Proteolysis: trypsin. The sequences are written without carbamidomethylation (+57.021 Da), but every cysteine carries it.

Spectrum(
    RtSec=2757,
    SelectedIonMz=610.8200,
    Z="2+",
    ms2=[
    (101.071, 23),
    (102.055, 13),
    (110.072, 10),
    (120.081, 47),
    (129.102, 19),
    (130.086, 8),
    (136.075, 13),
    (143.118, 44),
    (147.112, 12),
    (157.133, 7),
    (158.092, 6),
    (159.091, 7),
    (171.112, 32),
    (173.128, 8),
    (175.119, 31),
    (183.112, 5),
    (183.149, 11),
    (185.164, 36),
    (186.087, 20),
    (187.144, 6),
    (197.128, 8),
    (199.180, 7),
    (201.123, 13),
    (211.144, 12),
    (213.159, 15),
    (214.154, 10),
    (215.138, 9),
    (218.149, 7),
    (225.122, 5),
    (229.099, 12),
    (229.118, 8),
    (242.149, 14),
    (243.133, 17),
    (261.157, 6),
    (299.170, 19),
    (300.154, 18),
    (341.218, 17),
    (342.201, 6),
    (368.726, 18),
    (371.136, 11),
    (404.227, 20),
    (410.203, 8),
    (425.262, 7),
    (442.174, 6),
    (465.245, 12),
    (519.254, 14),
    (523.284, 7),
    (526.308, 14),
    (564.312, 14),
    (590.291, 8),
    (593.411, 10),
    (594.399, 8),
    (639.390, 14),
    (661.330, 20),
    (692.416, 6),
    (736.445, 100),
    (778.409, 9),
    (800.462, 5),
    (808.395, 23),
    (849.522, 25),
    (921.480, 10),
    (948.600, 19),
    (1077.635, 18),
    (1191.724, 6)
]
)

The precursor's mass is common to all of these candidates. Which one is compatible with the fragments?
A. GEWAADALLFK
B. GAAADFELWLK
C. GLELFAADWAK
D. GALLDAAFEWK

Candidate C, GLELFAADWAK.

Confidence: high
Fragment annotation:
  147.112 y1
  218.149 y2
  404.227 y3
  519.254 y4
  590.291 y5
  661.330 y6
  808.395 y7
  921.480 y8
  171.112 b2
  300.154 b3
  129.102 y1-H2O
  130.086 y1-NH3
  201.123 y2-NH3
  143.118 a2
  102.055 E immonium
  120.081 F immonium
  159.091 W immonium